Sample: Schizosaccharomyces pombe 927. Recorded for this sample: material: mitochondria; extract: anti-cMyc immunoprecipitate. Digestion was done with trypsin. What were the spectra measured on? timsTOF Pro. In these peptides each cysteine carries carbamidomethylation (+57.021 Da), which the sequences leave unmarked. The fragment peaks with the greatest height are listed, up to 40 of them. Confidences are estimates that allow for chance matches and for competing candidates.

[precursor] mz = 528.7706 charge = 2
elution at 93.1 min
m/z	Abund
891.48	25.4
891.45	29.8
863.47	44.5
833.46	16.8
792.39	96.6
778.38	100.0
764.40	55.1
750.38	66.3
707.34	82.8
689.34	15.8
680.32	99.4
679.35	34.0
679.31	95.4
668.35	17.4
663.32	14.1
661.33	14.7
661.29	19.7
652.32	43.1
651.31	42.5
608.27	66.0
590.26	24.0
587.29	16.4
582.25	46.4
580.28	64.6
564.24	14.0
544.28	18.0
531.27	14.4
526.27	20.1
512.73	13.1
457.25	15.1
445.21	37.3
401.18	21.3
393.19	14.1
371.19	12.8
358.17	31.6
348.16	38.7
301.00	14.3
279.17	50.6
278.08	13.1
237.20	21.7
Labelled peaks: y(2) 279.17, int. PYS 348.16, int. PPY 358.17, int. PPYS 445.21, b(4) 457.25, b(5)-18 526.27, b(5) 544.28, int. PYSYA 582.25, int. PPYSY 608.27, int. PPYSYA 679.31, b(6)-18 689.34, b(6) 707.34, a(7) 750.38, b(7) 778.38, a(8) 863.47, b(8) 891.45
Proposed sequence: VPPYSYALF (0.99)
Modifications: none | Chemical formula: C54H73N9O13 | Calculated monoisotopic mass: 1055.5328 Da | Share of listed intensity explained: 51% | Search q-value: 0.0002 | Protein match: Tripeptidyl-peptidase 2 homolog (tpp2, Q9UT05) | Species: Schizosaccharomyces pombe | Precursor neutral mass: 1055.527 Da